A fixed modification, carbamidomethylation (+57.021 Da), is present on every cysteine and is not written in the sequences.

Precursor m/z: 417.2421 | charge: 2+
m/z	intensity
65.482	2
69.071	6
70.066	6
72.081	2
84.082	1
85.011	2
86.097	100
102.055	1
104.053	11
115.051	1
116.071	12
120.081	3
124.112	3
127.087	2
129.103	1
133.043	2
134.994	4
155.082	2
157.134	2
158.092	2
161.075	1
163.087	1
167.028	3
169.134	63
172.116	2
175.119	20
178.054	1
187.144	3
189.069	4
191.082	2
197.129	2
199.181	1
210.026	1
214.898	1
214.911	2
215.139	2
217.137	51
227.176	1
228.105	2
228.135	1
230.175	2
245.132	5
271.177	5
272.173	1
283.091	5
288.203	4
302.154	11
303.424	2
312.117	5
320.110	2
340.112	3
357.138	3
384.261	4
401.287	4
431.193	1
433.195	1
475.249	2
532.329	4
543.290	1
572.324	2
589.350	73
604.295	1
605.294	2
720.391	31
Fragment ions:
175.119	y1
288.203	y2
401.287	y3
532.329	y4
589.350	y5
720.391	y6
245.132	b2
302.154	b3
433.195	b4
158.092	y1-NH3
271.177	y2-NH3
384.261	y3-NH3
572.324	y5-NH3
217.137	a2
161.075	MG-CO internal
189.069	MG internal
199.181	LL-CO internal
227.176	LL internal
320.110	MGM internal
86.097	immonium L/I
104.053	immonium M
Best candidate: IMGMLLR (confidence 99%)
Calculated mass: 832.4663 Da; Precursor error: +4.0 ppm; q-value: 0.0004; Protein match: Probable phosphoketolase (NITINOP_0707, A0A0S4KVN5); Precursor neutral mass: 832.470 Da; Residues whose order the peaks leave open: none

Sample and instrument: Sample source (organism): Candidatus Nitrospira inopinata. For digestion, trypsin was used. Data were collected with HCD fragmentation on Q Exactive HF.